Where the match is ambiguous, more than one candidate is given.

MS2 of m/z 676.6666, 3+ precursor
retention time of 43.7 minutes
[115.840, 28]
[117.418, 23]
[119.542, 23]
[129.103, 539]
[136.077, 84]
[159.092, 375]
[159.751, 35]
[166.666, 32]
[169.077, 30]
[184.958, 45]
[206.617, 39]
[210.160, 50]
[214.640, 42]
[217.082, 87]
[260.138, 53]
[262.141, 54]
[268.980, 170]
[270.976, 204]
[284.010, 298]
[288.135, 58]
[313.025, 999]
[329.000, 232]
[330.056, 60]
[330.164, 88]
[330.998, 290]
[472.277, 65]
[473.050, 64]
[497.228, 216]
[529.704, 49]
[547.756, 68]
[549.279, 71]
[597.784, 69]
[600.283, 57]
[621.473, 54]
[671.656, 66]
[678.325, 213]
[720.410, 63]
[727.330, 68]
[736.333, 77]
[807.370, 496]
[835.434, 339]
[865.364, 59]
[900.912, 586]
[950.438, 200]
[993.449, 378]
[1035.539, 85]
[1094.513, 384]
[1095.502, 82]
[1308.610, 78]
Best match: KVSELYDVTWEEMRDK, 0.99
Modified residues: none; Molecular formula: C89H138N22O30S; Calculated monoisotopic mass: 2026.9670 Da; Precursor error: +5.4 ppm; Explained intensity: 48%; Species: Homo sapiens; Order not fixed by the main ion series: S3-L5, Y6-V8, M13-R14, D15-K16
Fragment assignments: [(129.10, "y(1)-H2O"), (136.08, "Y immonium"), (159.09, "W immonium"), (210.16, "b(2)-H2O"), (217.08, "int SE"), (260.14, "int TW-CO"), (262.14, "y(2)"), (288.14, "int TW"), (497.23, "y(7)^2"), (547.76, "y(8)^2"), (549.28, "y(4)"), (678.33, "y(5)"), (727.33, "y(11)-H2O^2"), (736.33, "y(11)^2"), (807.37, "y(6)"), (900.91, "y(14)^2"), (950.44, "y(15)^2"), (993.45, "y(7)"), (1035.54, "b(9)")]

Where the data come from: Derived from Homo sapiens. MS/MS fragmentation: HCD.